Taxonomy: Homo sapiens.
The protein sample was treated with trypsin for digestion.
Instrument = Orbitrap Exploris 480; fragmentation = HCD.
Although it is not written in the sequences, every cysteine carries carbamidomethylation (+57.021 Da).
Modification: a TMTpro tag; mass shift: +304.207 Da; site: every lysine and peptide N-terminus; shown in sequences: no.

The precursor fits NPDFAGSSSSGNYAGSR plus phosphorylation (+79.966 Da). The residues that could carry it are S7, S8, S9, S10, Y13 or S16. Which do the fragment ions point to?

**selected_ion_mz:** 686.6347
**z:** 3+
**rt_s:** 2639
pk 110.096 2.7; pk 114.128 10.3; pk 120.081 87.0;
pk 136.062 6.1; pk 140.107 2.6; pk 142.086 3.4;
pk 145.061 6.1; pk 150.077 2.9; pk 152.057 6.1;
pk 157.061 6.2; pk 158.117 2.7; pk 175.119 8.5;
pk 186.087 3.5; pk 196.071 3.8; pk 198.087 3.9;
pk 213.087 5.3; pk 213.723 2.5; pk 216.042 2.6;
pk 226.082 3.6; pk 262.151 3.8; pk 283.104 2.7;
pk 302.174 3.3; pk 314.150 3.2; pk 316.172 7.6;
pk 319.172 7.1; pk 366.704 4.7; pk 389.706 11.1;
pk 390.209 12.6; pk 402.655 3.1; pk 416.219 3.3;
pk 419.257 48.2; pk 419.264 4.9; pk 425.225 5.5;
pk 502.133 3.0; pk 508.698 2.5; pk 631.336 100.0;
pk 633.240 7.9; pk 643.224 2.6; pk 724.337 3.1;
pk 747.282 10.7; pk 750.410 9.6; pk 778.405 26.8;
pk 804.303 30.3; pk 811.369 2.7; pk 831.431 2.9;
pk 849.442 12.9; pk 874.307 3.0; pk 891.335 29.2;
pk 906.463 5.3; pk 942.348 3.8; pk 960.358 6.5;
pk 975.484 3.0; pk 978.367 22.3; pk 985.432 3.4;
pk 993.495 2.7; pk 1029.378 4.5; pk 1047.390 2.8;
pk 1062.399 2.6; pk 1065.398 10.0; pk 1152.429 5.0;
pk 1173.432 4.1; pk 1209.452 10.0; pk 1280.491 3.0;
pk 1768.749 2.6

Answer: Y13 (NPDFAGSSSSGNY[+79.9663]AGSR). Looking at y(5) at 633.240, y(6) at 747.282 and y(7) at 804.303, the match is with Y13, not with S10. Checked against y(2) at 262.151, y(3) at 319.172 and y(4) at 390.209: Y13 fits, no fit for S16. Modification at Y13 explains y(6) at 747.282, y(7) at 804.303 and y(8) at 891.335; modification at S9 does not.

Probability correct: 99%
Fragment ions: 120.081 [imm(F)], 145.061 [internal GS], 175.119 [y(1)], 213.087 [internal PD], 216.042 [imm(Y(ph))], 262.151 [y(2)], 319.172 [y(3)], 390.209 [y(4)], 402.655 [y(7)^2+], 419.257 [b(1)], 502.133 [internal SGNY[+79.9663]], 631.336 [b(3)], 633.240 [y(5)], 747.282 [y(6)], 750.410 [a(4)], 778.405 [b(4)], 804.303 [y(7)], 831.431 [b(5)-H2O], 849.442 [b(5)], 874.307 [y(8)-NH3], 891.335 [y(8)], 906.463 [b(6)], 960.358 [y(9)-H2O], 975.484 [b(7)-H2O], 978.367 [y(9)], 993.495 [b(7)], 1047.390 [y(10)-H2O], 1065.398 [y(10)], 1152.429 [y(11)], 1209.452 [y(12)], 1280.491 [y(13)]